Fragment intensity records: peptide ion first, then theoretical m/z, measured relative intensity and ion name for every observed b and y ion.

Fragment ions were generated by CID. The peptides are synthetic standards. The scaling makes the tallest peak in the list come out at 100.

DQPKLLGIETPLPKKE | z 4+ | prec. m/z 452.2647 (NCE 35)
148.060 1 y1
205.467 1 y5^3
235.124 1 b4^2
244.093 6 b2
251.155 1 y4^2
271.501 1 y7^3
276.155 1 y2
307.697 1 y5^2
314.515 1 y8^3
341.146 1 b3
348.208 2 b6^2
352.210 2 y9^3
356.224 1 y6^2
371.217 2 y10^3
376.719 1 b7^2
404.250 1 y3
406.747 2 y7^2
408.911 3 y11^3
433.261 2 b8^2
469.241 1 b4
471.269 8 y8^2
489.304 1 y13^3
497.782 1 b9^2
501.303 1 y4
521.655 100 y14^3
527.811 2 y9^2
548.306 1 b10^2
553.666 1 b15^3
556.322 14 y10^2
564.342 1 y15^3
582.325 2 b5
596.832 1 b11^2
612.864 1 y11^2
614.387 1 y5
653.374 1 b12^2
669.406 2 y12^2
695.409 1 b6
711.440 1 y6
733.453 1 y13^2
752.430 1 b7
812.488 1 y7
846.009 1 y15^2
865.514 1 b8
941.530 1 y8
1095.604 1 b10

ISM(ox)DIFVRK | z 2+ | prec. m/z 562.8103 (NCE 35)
201.123 6 b2
275.179 2 y4^2
303.214 18 y2
331.721 2 y5^2
348.159 4 b3
389.235 6 y6^2
402.282 14 y3
462.752 100 y7^2
463.186 100 b4
489.758 8 b8^2
506.268 96 y8^2
549.351 66 y4
576.270 7 b5
662.435 64 y5
723.338 6 b6
777.462 31 y6
822.407 7 b7
924.497 15 y7
978.508 20 b8
1011.529 9 y8

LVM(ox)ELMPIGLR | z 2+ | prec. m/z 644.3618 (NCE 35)
213.160 2 b2
278.184 1 y5^2
288.203 3 y2
345.224 11 y3
360.195 10 b3
400.247 2 y7^2
458.309 4 y4
489.238 12 b4
538.286 86 y9^2
555.361 100 y5
587.820 8 y10^2
602.322 47 b5
686.402 68 y6
733.362 54 b6
799.486 13 y7
830.415 3 b7
928.528 19 y8
943.499 9 b8
1000.521 4 b9
1075.564 10 y9
1113.605 6 b10
1174.632 1 y10

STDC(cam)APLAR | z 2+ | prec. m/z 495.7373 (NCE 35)
175.119 5 y1
189.087 16 b2
228.650 1 y4^2
246.156 5 y2
264.169 1 y5^2
304.114 8 b3
344.184 3 y6^2
359.240 3 y3
401.697 61 y7^2
452.221 7 y8^2
456.293 100 y4
464.145 20 b4
527.330 47 y5
535.182 36 b5
632.234 2 b6
687.361 38 y6
745.319 3 b7
802.388 71 y7
816.356 8 b8
903.435 1 y8

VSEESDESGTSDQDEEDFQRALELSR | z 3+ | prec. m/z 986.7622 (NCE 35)
309.184 1 y5^2
316.150 1 b3
375.235 2 y3
422.754 2 y7^2
445.193 6 b4
504.278 4 y4
532.225 2 b5
560.317 11 y9^2
617.362 6 y5
617.831 6 y10^2
647.252 5 b6
682.352 6 y11^2
688.399 5 y6
746.873 15 y12^2
776.294 9 b7
804.387 12 y13^2
844.500 2 y7
863.326 9 b8
868.416 17 y14^2
920.348 9 b9
925.929 32 y15^2
969.445 100 y16^2
972.559 10 y8
1019.969 22 y17^2
1021.396 12 b10
1048.480 83 y18^2
1091.996 93 y19^2
1108.428 4 b11
1119.627 5 y9
1135.944 3 b20^2
1156.517 34 y20^2
1171.462 5 b21^2
1214.031 41 y21^2
1223.455 7 b12
1228.004 3 b22^2
1234.654 3 y10
1257.547 74 y22^2
1292.526 3 b23^2
1322.068 26 y23^2
1349.068 4 b24^2
1351.513 3 b13
1363.696 1 y11
1386.589 15 y24^2
1392.584 3 b25^2
1430.105 7 y25^2
1466.540 2 b14
1492.739 2 y12
1595.583 1 b15
1735.825 1 y14
1839.652 1 b17
1850.852 1 y15
1937.884 1 y16